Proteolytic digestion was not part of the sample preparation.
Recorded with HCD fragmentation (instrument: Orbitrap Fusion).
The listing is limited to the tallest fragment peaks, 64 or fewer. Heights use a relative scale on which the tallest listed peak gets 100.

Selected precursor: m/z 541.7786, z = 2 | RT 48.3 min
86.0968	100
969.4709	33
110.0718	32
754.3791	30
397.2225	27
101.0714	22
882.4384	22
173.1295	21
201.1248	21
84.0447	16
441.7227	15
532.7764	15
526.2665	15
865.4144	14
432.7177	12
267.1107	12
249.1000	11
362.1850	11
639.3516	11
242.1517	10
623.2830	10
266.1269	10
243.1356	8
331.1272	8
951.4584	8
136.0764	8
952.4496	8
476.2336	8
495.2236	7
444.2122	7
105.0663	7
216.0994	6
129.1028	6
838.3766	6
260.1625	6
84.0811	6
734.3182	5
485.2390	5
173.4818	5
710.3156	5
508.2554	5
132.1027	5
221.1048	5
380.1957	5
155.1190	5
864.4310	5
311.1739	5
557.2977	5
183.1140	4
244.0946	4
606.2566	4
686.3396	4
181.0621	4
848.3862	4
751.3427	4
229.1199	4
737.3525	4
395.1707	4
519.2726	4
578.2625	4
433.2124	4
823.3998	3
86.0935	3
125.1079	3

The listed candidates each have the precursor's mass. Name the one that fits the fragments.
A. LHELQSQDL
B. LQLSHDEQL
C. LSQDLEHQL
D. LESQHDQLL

C. b and y ions matched: 7 for A, 8 for B, 17 for C and 8 for D.

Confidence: firm
Matched peaks:
84.0447 → immonium E-H2O
86.0968 → immonium L/I
101.0714 → immonium Q
110.0718 → immonium H
132.1027 → y1
173.1295 → a2
183.1140 → b2-H2O
201.1248 → b2
216.0994 → internal SQ
229.1199 → internal DL
242.1517 → y2-H2O
243.1356 → y2-NH3
244.0946 → internal QD
249.1000 → internal EH-H2O
260.1625 → y2
266.1269 → internal HQ
267.1107 → internal EH
311.1739 → b3-H2O
331.1272 → internal SQD
380.1957 → y3-NH3
395.1707 → internal EHQ
397.2225 → y3
432.7177 → y7-H2O^2
433.2124 → y7-NH3^2
441.7227 → y7^2
444.2122 → b4
476.2336 → b8^2
485.2390 → y8^2
495.2236 → internal DLEH
508.2554 → y4-H2O
526.2665 → y4
532.7764 → prec-H2O^2
557.2977 → b5
639.3516 → y5
686.3396 → b6
737.3525 → y6-NH3
754.3791 → y6
823.3998 → b7
864.4310 → y7-H2O
865.4144 → y7-NH3
882.4384 → y7
951.4584 → b8
952.4496 → y8-NH3
969.4709 → y8